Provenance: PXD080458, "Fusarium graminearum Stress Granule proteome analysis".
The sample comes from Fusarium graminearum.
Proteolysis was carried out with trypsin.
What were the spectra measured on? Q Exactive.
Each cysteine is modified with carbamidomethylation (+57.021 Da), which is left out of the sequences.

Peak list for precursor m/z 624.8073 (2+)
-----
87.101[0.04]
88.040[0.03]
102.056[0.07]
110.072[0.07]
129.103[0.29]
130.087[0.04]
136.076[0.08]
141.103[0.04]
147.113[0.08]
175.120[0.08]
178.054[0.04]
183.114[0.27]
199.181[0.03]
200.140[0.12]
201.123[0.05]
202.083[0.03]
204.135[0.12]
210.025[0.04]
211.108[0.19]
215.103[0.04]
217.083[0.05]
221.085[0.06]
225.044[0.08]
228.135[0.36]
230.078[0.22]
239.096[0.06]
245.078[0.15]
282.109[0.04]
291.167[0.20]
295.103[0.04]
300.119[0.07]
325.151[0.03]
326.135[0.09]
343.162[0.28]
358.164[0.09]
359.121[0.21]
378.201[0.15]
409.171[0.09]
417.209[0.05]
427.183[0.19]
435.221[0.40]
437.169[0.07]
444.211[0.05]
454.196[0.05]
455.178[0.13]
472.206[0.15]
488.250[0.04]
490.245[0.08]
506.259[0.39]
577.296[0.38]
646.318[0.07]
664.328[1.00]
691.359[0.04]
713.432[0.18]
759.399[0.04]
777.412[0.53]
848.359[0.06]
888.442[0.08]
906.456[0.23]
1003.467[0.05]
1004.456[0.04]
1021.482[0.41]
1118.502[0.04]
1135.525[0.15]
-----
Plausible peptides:
- LNDELSAAGSSGK [99%]
Elemental formula: C50H85N15O22
Theoretical neutral mass: 1247.5994 Da
Matched intensity: 83%
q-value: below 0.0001
Organism: Gibberella zeae
Measured neutral mass: 1247.600 Da
Fragment matches:
imm D: 88.040
imm E: 102.056
y1-18: 129.103
y1-17: 130.087
y1: 147.113
int LS-18: 183.114
a2: 200.140
int LS: 201.123
int ND-28: 202.083
y2: 204.135
b2-17: 211.108
int DE-28: 217.083
b2: 228.135
int ND: 230.078
int DE: 245.078
y3: 291.167
b3-18: 325.151
b3-17: 326.135
b3: 343.162
int DEL: 358.164
int NDE: 359.121
y4: 378.201
y5-18: 417.209
y5: 435.221
a4: 444.211
b4-18: 454.196
b4-17: 455.178
b4: 472.206
y6-18: 488.250
y6: 506.259
y7: 577.296
y8-18: 646.318
y8: 664.328
y9-18: 759.399
y9: 777.412
y10-18: 888.442
y10: 906.456
y11-18: 1003.467
y11-17: 1004.456
y11: 1021.482
y12-17: 1118.502
y12: 1135.525